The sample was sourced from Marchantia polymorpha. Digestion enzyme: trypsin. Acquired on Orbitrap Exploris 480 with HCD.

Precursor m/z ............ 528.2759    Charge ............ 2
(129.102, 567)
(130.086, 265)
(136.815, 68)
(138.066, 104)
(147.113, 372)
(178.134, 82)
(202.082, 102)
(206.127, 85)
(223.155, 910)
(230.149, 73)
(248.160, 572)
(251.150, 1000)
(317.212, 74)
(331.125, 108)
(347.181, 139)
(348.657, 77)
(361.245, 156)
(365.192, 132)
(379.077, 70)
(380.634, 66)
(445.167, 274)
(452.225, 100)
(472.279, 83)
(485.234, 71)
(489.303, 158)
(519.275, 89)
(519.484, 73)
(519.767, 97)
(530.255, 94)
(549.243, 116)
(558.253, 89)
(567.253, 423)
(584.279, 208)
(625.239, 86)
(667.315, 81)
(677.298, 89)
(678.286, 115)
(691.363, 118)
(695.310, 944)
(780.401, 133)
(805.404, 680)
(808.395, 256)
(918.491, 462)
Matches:
- HLNSDQITK (confident, 99%)
Modifications: none
Elemental formula: C44H74N14O16
Calculated mass: 1054.5407 Da
Share of listed intensity explained: 87%
Cleavages seen: 8 of 8
Measured neutral mass: 1054.537 Da
Order not shown by the fragments: none
Ions assigned: y1-18 129.102; y1-17 130.086; y1 147.113; int NS 202.082; a2 223.155; y2-18 230.149; y2 248.160; b2 251.150; int SDQ 331.125; b3-18 347.181; y3 361.245; b3 365.192; int NSDQ 445.167; b4 452.225; y4-17 472.279; y4 489.303; p-18^2 519.275; p-17^2 519.767; b5-18 549.243; b5 567.253; a6 667.315; b6-18 677.298; b6-17 678.286; y6 691.363; b6 695.310; a7 780.401; y7 805.404; b7 808.395; y8 918.491